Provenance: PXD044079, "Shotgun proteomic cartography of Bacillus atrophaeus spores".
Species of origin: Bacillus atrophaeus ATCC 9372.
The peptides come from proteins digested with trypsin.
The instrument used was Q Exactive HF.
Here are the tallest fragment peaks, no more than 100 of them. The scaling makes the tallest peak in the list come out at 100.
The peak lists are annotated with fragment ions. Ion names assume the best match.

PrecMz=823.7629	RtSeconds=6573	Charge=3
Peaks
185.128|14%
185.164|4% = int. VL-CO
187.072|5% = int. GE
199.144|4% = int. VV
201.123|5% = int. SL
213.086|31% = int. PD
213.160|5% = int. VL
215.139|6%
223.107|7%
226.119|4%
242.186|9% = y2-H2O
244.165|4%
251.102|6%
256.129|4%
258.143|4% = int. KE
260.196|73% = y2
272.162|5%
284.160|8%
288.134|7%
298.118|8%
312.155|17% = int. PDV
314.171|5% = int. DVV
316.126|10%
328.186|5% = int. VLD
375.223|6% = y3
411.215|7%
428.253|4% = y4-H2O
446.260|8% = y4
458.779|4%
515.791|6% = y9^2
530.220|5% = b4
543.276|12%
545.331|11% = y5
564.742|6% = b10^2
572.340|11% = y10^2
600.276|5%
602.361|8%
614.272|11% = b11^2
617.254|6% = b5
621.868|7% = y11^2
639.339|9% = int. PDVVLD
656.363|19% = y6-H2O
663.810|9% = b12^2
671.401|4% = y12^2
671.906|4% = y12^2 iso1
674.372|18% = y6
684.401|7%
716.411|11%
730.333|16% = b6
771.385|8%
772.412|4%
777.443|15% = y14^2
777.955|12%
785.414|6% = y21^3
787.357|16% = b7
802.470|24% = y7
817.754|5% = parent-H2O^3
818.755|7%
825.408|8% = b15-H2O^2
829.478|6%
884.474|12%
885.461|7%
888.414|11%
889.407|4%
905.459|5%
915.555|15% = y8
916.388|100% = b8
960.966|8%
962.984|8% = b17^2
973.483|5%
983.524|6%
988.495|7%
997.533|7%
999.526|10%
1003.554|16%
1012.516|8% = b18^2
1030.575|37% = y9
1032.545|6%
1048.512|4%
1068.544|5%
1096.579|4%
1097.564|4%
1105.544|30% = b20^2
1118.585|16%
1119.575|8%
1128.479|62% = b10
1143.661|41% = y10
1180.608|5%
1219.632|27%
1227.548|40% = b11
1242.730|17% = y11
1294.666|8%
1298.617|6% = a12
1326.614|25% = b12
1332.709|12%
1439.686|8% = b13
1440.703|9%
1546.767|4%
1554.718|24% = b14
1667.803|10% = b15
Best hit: DREESLGEPDVVLDIKEVADIK - high, 99%
Cleavages seen: 17 of 21; Protein: Deacetylase (BATR1942_08405, A0ABN3Z9I4); Protein's organism: Bacillus atrophaeus; Neutral mass: 2468.267 Da; Order not fixed by the main ion series: R2-E4, P9-D10, I21-K22